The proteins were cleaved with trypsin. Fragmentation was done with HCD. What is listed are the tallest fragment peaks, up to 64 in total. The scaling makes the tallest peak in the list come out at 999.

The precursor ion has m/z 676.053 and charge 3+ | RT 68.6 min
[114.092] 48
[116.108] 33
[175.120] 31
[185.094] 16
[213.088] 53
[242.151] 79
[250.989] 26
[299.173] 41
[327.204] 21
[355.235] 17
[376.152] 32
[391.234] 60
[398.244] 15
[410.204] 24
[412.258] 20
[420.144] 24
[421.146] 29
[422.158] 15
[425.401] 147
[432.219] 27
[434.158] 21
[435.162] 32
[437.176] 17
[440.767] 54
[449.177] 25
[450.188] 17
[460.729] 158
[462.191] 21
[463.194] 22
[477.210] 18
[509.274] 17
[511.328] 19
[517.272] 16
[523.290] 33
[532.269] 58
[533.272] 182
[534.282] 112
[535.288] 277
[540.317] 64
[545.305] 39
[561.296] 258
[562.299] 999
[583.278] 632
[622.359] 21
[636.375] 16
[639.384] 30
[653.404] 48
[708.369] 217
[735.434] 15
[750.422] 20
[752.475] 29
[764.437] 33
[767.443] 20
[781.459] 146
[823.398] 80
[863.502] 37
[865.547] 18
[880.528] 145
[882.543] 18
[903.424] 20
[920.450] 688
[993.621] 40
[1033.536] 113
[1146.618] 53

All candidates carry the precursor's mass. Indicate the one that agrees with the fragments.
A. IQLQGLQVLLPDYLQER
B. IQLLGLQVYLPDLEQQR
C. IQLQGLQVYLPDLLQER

Option A, IQLQGLQVLLPDYLQER. Matched b and y ions per candidate: 17 for A, 4 for B and 10 for C.

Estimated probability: 98%
Matched peaks:
y7	920.450
y5	708.369
y7++	460.729
b7	781.459
b8	880.528
y8	1033.536
y6	823.398
b2	242.151
b5	540.317
y9	1146.618
b6	653.404
int(LQG)	299.173
b9	993.621
y4	545.305
b8-NH3	863.502
b7-NH3	764.437
b5-NH3	523.290
int(PDY)	376.152
y1	175.120
y3	432.219
y7-NH3	903.424
int(LQGL)	412.258
b3	355.235
y8++	517.272
b6-NH3	636.375
int(GLQV)	398.244